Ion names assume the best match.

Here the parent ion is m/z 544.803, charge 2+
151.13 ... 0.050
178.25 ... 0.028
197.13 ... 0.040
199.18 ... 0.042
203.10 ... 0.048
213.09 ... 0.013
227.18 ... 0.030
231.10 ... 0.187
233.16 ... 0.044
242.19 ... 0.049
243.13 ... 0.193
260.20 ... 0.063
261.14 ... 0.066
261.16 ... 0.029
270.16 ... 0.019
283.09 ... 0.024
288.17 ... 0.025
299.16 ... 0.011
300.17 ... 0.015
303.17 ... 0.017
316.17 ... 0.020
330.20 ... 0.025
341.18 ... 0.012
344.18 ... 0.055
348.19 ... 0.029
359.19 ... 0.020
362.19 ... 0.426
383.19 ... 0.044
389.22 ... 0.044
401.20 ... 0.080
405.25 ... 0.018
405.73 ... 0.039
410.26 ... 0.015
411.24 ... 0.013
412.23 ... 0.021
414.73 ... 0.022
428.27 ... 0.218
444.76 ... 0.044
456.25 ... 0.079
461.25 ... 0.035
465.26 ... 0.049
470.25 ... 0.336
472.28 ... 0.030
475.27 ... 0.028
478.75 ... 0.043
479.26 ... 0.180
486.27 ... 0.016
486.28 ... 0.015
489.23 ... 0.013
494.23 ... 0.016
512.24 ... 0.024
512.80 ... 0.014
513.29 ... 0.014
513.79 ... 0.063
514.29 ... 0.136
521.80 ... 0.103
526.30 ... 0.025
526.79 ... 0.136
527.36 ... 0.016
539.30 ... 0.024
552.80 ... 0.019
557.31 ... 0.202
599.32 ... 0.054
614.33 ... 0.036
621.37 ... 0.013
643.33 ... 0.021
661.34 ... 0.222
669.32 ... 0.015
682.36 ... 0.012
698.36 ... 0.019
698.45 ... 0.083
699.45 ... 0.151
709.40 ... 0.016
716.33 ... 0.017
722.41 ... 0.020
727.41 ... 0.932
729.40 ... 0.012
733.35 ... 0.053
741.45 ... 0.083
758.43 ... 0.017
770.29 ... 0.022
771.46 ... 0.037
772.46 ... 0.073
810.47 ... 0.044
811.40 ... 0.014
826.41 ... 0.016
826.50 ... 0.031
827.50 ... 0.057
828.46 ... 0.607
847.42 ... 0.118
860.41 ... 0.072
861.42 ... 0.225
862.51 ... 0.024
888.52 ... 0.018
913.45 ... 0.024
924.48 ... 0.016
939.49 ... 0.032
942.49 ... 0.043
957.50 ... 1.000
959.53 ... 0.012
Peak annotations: 203.10 (int(TE-CO)), 213.09 (int(TE-H2O)), 231.10 (int(TE)), 242.19 (b2+), 243.13 (y2-H2O+), 261.14 (y2+), 299.16 (b5-NH3++), 300.17 (int(LW)), 344.18 (y3-H2O+), 362.19 (y3+), 401.20 (int(EGLT)), 405.73 (b7-H2O++), 410.26 (b3-H2O+), 411.24 (b3-NH3+), 414.73 (b7++), 428.27 (b3+), 470.25 (b8-H2O++), 475.27 (y4+), 479.26 (b8++), 514.29 (y5-H2O+), 539.30 (b4-H2O+), 557.31 (b4+), 614.33 (b5+), 643.33 (y6-H2O+), 661.34 (y6+), 709.40 (b6-H2O+), 727.41 (b6+), 828.46 (b7+), 847.42 (y7+), 939.49 (b8-H2O+), 942.49 (y8-H2O+), 957.50 (b8+)
Best match: KLWEGLTEL
Probability: 99%
Close rivals: -
Mods: none
Elemental formula: C51H81N11O15
Theoretical neutral mass: 1087.5914 Da
Share of listed intensity explained: 67%
Backbone bonds with an ion: 7 of 8
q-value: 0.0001
From protein: RAS guanyl-releasing protein 2 (RASGRP2, Q7LDG7)
Protein positions: 271-279
Species: Homo sapiens
Neutral mass: 1087.591 Da
Residues the ladder does not order: K1-L2
Probably co-isolated: FLQPELVKL [z=2] - 260.20 (y2+), 261.16 (b2+), 389.22 (b3+), 486.27 (b4+), 698.45 (y6+), 826.50 (y7+)

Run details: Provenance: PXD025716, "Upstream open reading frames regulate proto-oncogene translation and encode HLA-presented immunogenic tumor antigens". The sample analysed here came from Homo sapiens. Digestion enzyme: none used. Acquired with CID fragmentation.